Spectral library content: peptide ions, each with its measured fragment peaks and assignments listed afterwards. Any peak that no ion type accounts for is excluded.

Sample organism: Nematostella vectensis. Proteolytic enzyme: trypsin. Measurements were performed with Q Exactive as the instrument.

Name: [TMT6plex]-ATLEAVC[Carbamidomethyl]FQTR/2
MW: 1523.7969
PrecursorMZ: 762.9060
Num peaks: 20
101.071 52 imm. Q
112.087 44 imm. R-NH3
120.080 145 imm. F
133.043 111 imm. C(cam)
158.092 68 y1-NH3
175.118 364 y1
230.169 999 intact tag
273.211 100 a1
301.206 126 b1
402.254 98 b2
515.337 37 b3
644.378 131 b4
715.416 184 b5
753.899 110 parent-H2O++
814.485 94 b6
881.427 120 y7
974.506 51 b7
1010.465 52 y8
1123.548 61 y9
1224.601 78 y10
Estimated probability: 99%

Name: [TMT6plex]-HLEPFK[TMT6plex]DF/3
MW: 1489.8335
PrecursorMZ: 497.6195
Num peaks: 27
102.055 207 imm. E
110.071 124 imm. H
120.081 263 imm. F
166.085 46 y1
209.092 17 EP-H2O internal
217.133 234 PF-CO internal
227.102 46 EP internal
230.169 551 intact tag
245.127 58 PF internal
263.102 15 y2-H2O
281.112 30 y2
296.175 44 b3-H2O++
339.233 200 a1
367.228 999 b1
452.317 33 a2
473.291 77 K[TMT6plex]D internal
480.312 391 b2
505.333 32 FK[TMT6plex] internal
581.358 150 a3
602.384 127 PFK[TMT6plex] internal
609.354 447 b3
620.358 85 y3-H2O
638.368 290 y3
706.407 110 b4
717.411 198 PFK[TMT6plex]D internal
785.436 175 y4
882.490 253 y5
Estimated probability: 99%